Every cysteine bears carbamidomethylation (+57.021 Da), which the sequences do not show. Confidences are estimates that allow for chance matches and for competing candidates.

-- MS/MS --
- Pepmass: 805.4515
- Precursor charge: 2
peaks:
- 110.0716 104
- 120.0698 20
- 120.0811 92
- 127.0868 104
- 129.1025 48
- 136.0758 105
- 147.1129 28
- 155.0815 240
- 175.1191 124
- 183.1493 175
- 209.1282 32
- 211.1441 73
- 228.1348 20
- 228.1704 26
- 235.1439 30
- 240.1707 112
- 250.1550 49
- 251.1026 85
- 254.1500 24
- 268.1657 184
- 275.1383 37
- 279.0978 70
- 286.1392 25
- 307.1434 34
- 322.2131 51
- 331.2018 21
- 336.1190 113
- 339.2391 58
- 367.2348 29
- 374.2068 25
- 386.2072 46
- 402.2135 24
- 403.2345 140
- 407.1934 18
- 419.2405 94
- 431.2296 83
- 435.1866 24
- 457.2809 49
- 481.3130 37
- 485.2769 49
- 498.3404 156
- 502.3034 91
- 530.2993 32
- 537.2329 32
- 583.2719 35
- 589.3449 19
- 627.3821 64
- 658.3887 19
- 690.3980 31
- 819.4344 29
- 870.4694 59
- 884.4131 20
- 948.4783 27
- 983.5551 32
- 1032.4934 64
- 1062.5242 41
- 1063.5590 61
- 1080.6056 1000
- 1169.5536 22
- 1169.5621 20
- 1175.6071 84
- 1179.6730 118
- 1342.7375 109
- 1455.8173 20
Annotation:
175.1191 y1
498.3404 y4
627.3821 y5
870.4694 y7
983.5551 y8
1080.6056 y9
1179.6730 y10
1342.7375 y11
1455.8173 y12
155.0815 b2
268.1657 b3
431.2296 b4
530.2993 b5
481.3130 y4-NH3
250.1550 b3-H2O
127.0868 a2
240.1707 a3
403.2345 a4
502.3034 a5
183.1493 int(PI-CO)
211.1441 int(PI)
228.1348 int(LN)
374.2068 int(PIY)
583.2719 int(PLNEE)
136.0758 immonium Y
Best candidate: GPIYVPLNEEPLLR
How sure: 99%
Mods: none | Molecular formula: C75H120N18O21 | Calculated monoisotopic mass: 1608.8875 Da | Precursor mass error: +0.6 ppm | Matched intensity: 65% | Neutral mass: 1608.888 Da | Order not shown by the fragments: G1-P2, N8-E9, P11-L13

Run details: The study covers Spodoptera frugiperda and Trichoplusia ni. The sample: strain: Sf21; material: cells; extract: tryptic peptides, high pH reversed-phase prefractionated; method: MaxQuant Andromeda peak list, HCD FTMS. The enzyme used for digestion was trypsin. Processing: isotope clusters collapsed and converted to charge 1; other peaks left as measured.